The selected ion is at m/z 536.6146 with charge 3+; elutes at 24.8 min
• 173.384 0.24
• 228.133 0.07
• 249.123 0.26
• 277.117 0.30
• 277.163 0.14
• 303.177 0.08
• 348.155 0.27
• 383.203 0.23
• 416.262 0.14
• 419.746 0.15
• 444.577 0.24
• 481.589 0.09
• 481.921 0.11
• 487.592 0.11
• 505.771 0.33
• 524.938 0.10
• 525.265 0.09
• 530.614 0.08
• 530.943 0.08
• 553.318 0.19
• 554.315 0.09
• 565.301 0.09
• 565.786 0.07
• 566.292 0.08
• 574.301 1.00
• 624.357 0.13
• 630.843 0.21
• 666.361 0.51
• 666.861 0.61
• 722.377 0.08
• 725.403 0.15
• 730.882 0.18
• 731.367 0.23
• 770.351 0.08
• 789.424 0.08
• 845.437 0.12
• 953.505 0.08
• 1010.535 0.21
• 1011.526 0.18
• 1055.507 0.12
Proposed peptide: FQ[+0.9840]AIHGDLTAHIQR [99%]
PTMs: deamidation on Q2 | Chemical formula: C71H110N22O21 | Intensity explained: 76% | Bond coverage: 12 of 13 | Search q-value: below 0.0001 | Protein: Neutral endopeptidase (pepO, A0A0D8FS07) | Position in protein: 165-178 | Protein's organism: Ferrimicrobium acidiphilum | Order not fixed by the main ion series: Q13-R14
Fragment ions:
y2 303.177
y3 416.262
y4 553.318
y4^2 277.163
y5 624.357
y6 725.403
y7^2 419.746
y8 953.505
y9 1010.535
y9^2 505.771
y10^2 574.301
y11^2 630.843
y12^2 666.361
y12^3 444.577
y13^2 730.882
y13^3 487.592
b2 277.117
b3 348.155
b7 770.351
b10 1055.507
y10-NH3^2 565.786
a2 249.123
p-H2O^3 530.614
p-NH3^3 530.943
y10-NH3^2 iso1 566.292
y12^2 iso1 666.861

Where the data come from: Species: Ferrimicrobium acidiphilum DSM 19497. The sample: strain: DSM 19497; material: cells. The protein sample was treated with trypsin for digestion. Fragmentation by HCD; spectra measured on Orbitrap Fusion.